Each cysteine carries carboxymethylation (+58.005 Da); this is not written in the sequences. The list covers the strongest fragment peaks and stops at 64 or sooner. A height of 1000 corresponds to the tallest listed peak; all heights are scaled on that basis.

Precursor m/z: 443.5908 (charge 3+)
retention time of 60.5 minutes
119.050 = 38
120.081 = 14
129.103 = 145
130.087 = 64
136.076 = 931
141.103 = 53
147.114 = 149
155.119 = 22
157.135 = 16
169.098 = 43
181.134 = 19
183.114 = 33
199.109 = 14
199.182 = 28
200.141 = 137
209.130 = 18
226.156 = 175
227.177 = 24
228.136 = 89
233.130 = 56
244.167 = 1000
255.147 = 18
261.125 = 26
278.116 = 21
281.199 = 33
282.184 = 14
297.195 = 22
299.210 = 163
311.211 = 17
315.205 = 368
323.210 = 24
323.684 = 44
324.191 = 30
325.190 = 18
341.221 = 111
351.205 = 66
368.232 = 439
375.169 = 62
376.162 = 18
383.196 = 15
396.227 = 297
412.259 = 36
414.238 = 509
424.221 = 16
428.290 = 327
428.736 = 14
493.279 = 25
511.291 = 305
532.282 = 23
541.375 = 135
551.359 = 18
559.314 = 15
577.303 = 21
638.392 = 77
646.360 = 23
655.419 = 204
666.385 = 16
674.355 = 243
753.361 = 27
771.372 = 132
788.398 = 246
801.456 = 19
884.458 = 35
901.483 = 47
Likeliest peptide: KGLDPYNILAPK
Match confidence: 99%
Also possible: none found
Mods: none; Chemical formula: C62H101N15O17; Monoisotopic mass: 1327.7500 Da; Precursor mass error: +0.4 ppm; Share of listed intensity explained: 87%; Cleavages seen: 9 of 11; Order not shown by the fragments: K1-L3
Marked peaks: y1-H2O at 129.103, y1-NH3 at 130.087, Imm-Y at 136.076, b3-H2O^2 at 141.103, y1 at 147.114, b2-NH3 at 169.098, b4-NH3^2 at 199.109, internal-IL-CO at 199.182, internal-NI-CO at 200.141, y2-H2O at 226.156, internal-IL at 227.177, internal-NI at 228.136, internal-PY-CO at 233.130, y2 at 244.167, internal-PY at 261.125, internal-YN at 278.116, b3-H2O at 281.199, b3-NH3 at 282.184, y3-H2O at 297.195, b3 at 299.210, y3 at 315.205, internal-NIL at 341.221, internal-PYN at 375.169, internal-GLDP at 383.196, b4-H2O at 396.227, internal-NILA at 412.259, b4 at 414.238, y4 at 428.290, b5-H2O at 493.279, b5 at 511.291, y5 at 541.375, y6-NH3 at 638.392, a6 at 646.360, y6 at 655.419, b6 at 674.355, b7-NH3 at 771.372, b7 at 788.398, y7-NH3 at 801.456, b8-NH3 at 884.458, b8 at 901.483

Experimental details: Derived from Sus scrofa. Experimental condition: material: vocal fold; treatment: decellularized. Proteolytic enzyme: trypsin. What were the spectra measured on? Orbitrap Fusion.